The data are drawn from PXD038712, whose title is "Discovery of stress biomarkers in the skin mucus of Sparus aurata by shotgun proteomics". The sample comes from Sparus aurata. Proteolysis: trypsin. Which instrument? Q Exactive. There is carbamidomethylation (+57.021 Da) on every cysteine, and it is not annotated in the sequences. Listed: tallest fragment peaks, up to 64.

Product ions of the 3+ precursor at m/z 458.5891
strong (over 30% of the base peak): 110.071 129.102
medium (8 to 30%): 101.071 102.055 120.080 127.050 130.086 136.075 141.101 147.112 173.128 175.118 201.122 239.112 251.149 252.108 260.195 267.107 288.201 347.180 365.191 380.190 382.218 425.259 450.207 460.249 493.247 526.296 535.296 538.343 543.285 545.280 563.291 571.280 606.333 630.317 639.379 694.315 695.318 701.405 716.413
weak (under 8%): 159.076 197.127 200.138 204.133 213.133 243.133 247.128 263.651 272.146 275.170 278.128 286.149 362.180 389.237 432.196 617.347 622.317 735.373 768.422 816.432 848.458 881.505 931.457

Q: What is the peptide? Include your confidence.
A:
* HNIQLELHELK - 99%

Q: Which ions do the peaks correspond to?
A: {"110.07": "immonium H", "129.10": "y1-H2O", "252.11": "b2", "147.11": "y1", "493.25": "b4", "102.06": "immonium E", "365.19": "b3", "130.09": "y1-NH3", "380.19": "internal ELH", "526.30": "y4", "101.07": "immonium Q", "639.38": "y5", "260.20": "y2", "347.18": "b3-H2O", "606.33": "b5", "362.18": "internal ELH-H2O", "848.46": "b7", "735.37": "b6", "263.65": "y4^2+", "768.42": "y6", "881.51": "y7", "389.24": "y3", "247.13": "b4^2+"}
Looks chimeric with: HTGPGILSM(ox)ANAGK/3 at m/z 457.23, with y2 204.13, b2 239.11, y3 275.17, b5 450.21, y5 460.25, b6 563.29, y7 694.32